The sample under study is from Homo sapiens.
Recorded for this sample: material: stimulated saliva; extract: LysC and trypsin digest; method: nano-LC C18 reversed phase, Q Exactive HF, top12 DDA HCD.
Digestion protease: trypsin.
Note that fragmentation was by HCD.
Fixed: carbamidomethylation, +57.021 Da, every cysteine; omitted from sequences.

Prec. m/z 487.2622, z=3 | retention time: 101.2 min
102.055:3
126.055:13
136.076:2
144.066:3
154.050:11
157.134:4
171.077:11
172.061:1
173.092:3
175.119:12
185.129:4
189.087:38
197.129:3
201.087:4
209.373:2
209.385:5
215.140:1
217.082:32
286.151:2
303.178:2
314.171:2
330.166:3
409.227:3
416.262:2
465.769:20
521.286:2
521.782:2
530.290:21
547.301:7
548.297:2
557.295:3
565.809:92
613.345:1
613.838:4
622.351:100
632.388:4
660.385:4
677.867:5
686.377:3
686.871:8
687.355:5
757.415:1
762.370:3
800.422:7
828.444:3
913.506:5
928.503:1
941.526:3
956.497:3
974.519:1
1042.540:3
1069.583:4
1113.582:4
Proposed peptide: SEIAELNRMIQR (prob. 0.99)
Mods: none; Calculated monoisotopic mass: 1458.7613 Da; Precursor error: +2.4 ppm; Intensity explained: 83%; Protein: Keratin, type II cytoskeletal 4 (KRT4, P19013); Location: 353-364; Species: Homo sapiens; Precursor neutral mass: 1458.765 Da; Order not fixed by the main ion series: N7-R8
Assignments:
m/z 175.12: y1 +R
m/z 303.18: y2 +Q
m/z 416.26: y3 +I
m/z 547.30: y4 +M
m/z 409.23: y6++ +NR
m/z 465.77: y7++ +L
m/z 530.29: y8++ +E
m/z 565.81: y9++ +A
m/z 622.35: y10++ +I
m/z 686.87: y11++ +E
m/z 217.08: b2 +SE
m/z 330.17: b3 +I
m/z 286.15: y2-NH3
m/z 686.38: y5-NH3
m/z 800.42: y6-NH3
m/z 913.51: y7-NH3
m/z 1042.54: y8-NH3
m/z 521.29: y8-H2O++
m/z 521.78: y8-NH3++
m/z 1113.58: y9-NH3
m/z 557.30: y9-NH3++
m/z 613.35: y10-H2O++
m/z 613.84: y10-NH3++
m/z 677.87: y11-H2O++
m/z 189.09: a2
m/z 157.13: int. IA-CO
m/z 173.09: int. AE-CO
m/z 185.13: int. IA
m/z 201.09: int. AE
m/z 314.17: int. EIA
m/z 102.06: imm(E)